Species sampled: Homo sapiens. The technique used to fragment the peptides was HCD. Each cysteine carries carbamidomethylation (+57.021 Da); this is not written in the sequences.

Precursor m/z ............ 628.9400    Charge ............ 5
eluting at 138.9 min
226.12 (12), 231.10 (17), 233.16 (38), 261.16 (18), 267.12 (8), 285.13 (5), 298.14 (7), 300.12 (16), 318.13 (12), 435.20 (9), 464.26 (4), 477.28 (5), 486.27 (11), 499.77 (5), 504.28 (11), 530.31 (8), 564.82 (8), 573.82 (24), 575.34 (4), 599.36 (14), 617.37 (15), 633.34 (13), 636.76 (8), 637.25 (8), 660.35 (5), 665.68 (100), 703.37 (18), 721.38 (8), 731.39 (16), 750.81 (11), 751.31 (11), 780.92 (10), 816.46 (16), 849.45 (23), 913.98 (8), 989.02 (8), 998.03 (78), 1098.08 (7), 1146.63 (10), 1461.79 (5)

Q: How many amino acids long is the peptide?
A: Number of residues: 29.

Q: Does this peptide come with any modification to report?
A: No, none to report.

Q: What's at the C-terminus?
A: K (lysine).

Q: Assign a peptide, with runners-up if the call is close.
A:
1) FLATALVTESIPAEHVVTDSPIKKEESTK, very strong, 99%

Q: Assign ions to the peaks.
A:
231.10 → int TE
233.16 → a2
261.16 → b2
298.14 → int PAE
300.12 → int DSP
318.13 → int TES
435.20 → int PAEH
486.27 → b5-18
504.28 → b5
530.31 → y9(2+)
564.82 → y10-18(2+)
573.82 → y10(2+)
599.36 → b6-18
617.37 → b6
633.34 → y17(3+)
665.68 → y18(3+)
703.37 → y19(3+)
721.38 → y6
731.39 → y13(2+)
780.92 → y14(2+)
849.45 → y7
913.98 → y16(2+)
989.02 → b19-18(2+)
998.03 → b19(2+)
1098.08 → y20(2+)
1146.63 → b11
1461.79 → y13